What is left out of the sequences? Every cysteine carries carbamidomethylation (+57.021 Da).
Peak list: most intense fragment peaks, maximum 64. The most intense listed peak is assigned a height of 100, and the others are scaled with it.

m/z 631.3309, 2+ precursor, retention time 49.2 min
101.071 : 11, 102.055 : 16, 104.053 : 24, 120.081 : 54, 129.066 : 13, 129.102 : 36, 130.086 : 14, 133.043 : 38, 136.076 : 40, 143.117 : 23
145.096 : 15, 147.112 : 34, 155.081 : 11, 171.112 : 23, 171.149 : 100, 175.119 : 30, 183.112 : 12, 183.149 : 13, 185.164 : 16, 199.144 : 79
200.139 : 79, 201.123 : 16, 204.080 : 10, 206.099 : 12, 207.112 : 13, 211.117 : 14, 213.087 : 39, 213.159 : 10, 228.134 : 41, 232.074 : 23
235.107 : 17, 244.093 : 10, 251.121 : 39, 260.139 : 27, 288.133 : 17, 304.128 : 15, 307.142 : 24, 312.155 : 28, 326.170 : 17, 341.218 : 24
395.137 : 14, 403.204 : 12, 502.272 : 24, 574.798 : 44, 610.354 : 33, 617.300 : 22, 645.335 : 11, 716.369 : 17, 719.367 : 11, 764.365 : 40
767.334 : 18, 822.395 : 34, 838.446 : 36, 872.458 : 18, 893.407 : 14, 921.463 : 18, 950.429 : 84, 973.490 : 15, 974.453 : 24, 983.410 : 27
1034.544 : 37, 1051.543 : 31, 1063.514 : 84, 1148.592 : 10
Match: VVLGEFDVNNR
Estimated probability: 99%
Modified residues: none; Precursor error: +0.8 ppm; Intensity explained: 33%; Backbone bonds with an ion: 9 of 10; Source protein: A disintegrin and metalloproteinase with thrombospondin motifs adt-1-like isoform X1 (LOC116296579, A0A6P8I650); Precursor neutral mass: 1260.647 Da; Stretches of unproven order: none
Assigned peaks: 175.119 (y1); 403.204 (y3); 502.272 (y4); 617.300 (y5); 764.365 (y6); 893.407 (y7); 950.429 (y8); 1063.514 (y9); 199.144 (b2); 973.490 (b9); 171.149 (a2); 102.055 (Imm-E); 120.081 (Imm-F)

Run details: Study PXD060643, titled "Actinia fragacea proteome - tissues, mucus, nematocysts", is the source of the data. Source species: Actinia fragacea. Sample details: material: nematocysts; extract: SDT buffer protein extract, trypsin digest. The digest was prepared with trypsin. Run on Q Exactive HF.